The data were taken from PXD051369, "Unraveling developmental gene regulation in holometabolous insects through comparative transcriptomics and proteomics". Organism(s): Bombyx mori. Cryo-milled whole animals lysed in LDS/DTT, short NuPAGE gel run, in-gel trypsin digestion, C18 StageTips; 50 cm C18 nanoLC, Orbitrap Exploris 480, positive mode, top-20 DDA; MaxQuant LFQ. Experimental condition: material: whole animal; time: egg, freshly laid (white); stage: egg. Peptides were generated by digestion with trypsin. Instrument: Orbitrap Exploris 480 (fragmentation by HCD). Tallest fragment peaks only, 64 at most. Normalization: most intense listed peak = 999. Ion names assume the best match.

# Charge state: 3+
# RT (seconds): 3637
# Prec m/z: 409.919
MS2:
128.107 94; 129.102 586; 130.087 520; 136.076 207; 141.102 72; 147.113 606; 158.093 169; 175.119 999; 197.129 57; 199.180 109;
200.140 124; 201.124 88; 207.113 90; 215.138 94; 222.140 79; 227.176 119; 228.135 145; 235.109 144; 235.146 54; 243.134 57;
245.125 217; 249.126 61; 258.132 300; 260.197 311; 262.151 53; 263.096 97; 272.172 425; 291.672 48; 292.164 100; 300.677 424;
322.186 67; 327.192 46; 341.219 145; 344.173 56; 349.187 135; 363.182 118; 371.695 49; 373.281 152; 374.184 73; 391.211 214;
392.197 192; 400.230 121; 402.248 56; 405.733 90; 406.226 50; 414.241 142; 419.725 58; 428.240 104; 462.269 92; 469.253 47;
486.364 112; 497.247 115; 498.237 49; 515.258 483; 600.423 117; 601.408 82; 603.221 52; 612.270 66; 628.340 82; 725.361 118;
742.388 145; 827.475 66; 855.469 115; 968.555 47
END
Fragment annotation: 129.10 (y1-H2O), 130.09 (y1-NH3), 147.11 (y1), 249.13 (b4-H2O²⁺), 258.13 (b4²⁺), 260.20 (y2), 341.22 (internal-INL), 363.18 (b6-NH3²⁺), 371.70 (b6²⁺), 373.28 (y3), 400.23 (b3), 419.73 (b7-NH3²⁺), 428.24 (b7²⁺), 486.36 (y4), 497.25 (b4-H2O), 498.24 (b4-NH3), 515.26 (b4), 628.34 (b5), 725.36 (b6-NH3), 742.39 (b6), 827.48 (a7), 855.47 (b7), 968.56 (b8)
Candidate: RKDDINLLLK
Confidence in the match: secure, 99%
Lower-ranked matches: none
Molecular formula: C54H98N16O16; Calculated monoisotopic mass: 1226.7347 Da; Bonds covered: 7 of 9; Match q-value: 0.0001; Protein match: SUMO-1 activating enzyme (733026, Q1HPK7); Protein positions: 256-265; Species: Bombyx mori; Neutral mass: 1226.735 Da; Order not fixed by the main ion series: R1-D3